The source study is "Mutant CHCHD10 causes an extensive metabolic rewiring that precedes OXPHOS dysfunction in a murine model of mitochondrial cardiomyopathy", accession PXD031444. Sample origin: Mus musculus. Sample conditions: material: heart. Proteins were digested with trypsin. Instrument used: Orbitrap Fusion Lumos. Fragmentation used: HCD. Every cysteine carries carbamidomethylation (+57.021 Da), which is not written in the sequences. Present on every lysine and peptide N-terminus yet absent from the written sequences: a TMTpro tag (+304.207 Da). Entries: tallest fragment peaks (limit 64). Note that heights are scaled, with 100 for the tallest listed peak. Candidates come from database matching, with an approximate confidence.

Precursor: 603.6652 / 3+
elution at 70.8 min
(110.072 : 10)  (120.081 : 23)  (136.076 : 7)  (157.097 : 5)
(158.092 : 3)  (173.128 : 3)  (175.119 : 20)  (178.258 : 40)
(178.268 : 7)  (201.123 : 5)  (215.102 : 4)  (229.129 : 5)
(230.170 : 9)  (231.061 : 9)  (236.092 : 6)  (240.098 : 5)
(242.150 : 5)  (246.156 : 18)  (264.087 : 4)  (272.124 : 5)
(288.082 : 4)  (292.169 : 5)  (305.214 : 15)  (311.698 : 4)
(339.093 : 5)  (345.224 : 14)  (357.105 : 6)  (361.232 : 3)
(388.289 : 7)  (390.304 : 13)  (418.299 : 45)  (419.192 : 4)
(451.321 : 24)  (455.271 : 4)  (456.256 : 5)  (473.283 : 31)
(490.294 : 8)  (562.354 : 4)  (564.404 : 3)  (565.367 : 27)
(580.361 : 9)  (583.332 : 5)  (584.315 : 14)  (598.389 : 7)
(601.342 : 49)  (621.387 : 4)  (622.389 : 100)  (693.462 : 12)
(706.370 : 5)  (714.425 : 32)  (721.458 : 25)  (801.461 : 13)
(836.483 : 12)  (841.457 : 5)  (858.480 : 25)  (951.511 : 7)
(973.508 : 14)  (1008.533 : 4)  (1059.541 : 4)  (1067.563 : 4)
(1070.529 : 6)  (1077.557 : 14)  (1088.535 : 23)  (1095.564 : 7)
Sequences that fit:
#1 LFGVDDGSLQQVAR, very strong
Modified residues: only the fixed ones
Formula: C73[13C]7H130N20[15N]2O25
Error: -0.8 ppm
Share of listed intensity explained: 77%
Bond coverage: 13 of 13
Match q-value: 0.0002
Protein: Immunity-related GTPase family M protein 3 (Igtp, Q9DCE9)
Residues: 321-334
Observed mass: 1807.974 Da
Order taken from the database: none
Peak identities:
(110.072 : 10) [none]  (120.081 : 23) [imm. F]  (136.076 : 7) [none]  (157.097 : 5) [int(GV)]
(158.092 : 3) [y(1)-NH3]  (173.128 : 3) [int(SL-CO)]  (175.119 : 20) [y(1)]  (178.258 : 40) [none]
(178.268 : 7) [none]  (201.123 : 5) [int(SL)]  (215.102 : 4) [int(VD)]  (229.129 : 5) [y(2)-NH3]
(230.170 : 9) [none]  (231.061 : 9) [int(DD)]  (236.092 : 6) [none]  (240.098 : 5) [none]
(242.150 : 5) [int(LQ)]  (246.156 : 18) [y(2)]  (264.087 : 4) [none]  (272.124 : 5) [int(GVD)]
(288.082 : 4) [int(DDG)]  (292.169 : 5) [none]  (305.214 : 15) [whole tag]  (311.698 : 4) [none]
(339.093 : 5) [none]  (345.224 : 14) [y(3)]  (357.105 : 6) [none]  (361.232 : 3) [none]
(388.289 : 7) [none]  (390.304 : 13) [a(1)]  (418.299 : 45) [b(1)]  (419.192 : 4) [int(FGVD)]
(451.321 : 24) [none]  (455.271 : 4) [y(4)-H2O]  (456.256 : 5) [y(4)-NH3]  (473.283 : 31) [y(4)]
(490.294 : 8) [none]  (562.354 : 4) [none]  (564.404 : 3) [none]  (565.367 : 27) [b(2)]
(580.361 : 9) [none]  (583.332 : 5) [none]  (584.315 : 14) [y(5)-NH3]  (598.389 : 7) [none]
(601.342 : 49) [y(5)]  (621.387 : 4) [none]  (622.389 : 100) [b(3)]  (693.462 : 12) [a(4)]
(706.370 : 5) [none]  (714.425 : 32) [y(6)]  (721.458 : 25) [b(4)]  (801.461 : 13) [y(7)]
(836.483 : 12) [b(5)]  (841.457 : 5) [y(8)-NH3]  (858.480 : 25) [y(8)]  (951.511 : 7) [b(6)]
(973.508 : 14) [y(9)]  (1008.533 : 4) [b(7)]  (1059.541 : 4) [none]  (1067.563 : 4) [a(8)]
(1070.529 : 6) [y(10)-H2O]  (1077.557 : 14) [b(8)-H2O]  (1088.535 : 23) [y(10)]  (1095.564 : 7) [b(8)]